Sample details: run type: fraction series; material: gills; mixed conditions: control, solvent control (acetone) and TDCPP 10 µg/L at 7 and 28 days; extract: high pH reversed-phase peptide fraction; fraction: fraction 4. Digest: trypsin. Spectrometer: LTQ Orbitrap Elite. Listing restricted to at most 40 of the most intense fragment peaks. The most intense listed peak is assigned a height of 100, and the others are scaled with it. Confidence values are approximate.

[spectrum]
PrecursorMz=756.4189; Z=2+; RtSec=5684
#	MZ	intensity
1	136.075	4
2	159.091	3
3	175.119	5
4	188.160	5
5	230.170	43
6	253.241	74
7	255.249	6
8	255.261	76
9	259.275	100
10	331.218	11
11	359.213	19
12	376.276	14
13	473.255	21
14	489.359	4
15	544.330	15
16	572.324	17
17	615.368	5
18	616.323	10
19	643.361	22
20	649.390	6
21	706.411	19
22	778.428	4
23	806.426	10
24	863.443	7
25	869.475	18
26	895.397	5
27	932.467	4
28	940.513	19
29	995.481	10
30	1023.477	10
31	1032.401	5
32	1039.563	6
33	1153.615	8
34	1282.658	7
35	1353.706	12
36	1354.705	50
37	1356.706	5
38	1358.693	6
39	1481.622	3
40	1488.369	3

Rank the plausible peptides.
- (+229.16)-ENVAYGC(+57.02)IK(+229.16) (99%)

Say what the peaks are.
Imm-Y	136.075
tag ion	230.170
a1+	331.218
b1+	359.213
y1+	376.276
b2+	473.255
y2+	489.359
a3+	544.330
b3+	572.324
a4+	615.368
b4+	643.361
y3+	649.390
y4+	706.411
a5+	778.428
b5+	806.426
b6+	863.443
y5+	869.475
y6+	940.513
a7+	995.481
b7+	1023.477
y8+	1153.615

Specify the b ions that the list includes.
b1, b2, b3, b4, b5, b6 and b7.

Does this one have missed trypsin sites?
No, none.

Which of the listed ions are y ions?
y1, y2, y3, y4, y5, y6 and y8.

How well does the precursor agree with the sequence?
From the calculated m/z, 756.4182, an error of +0.9 ppm follows.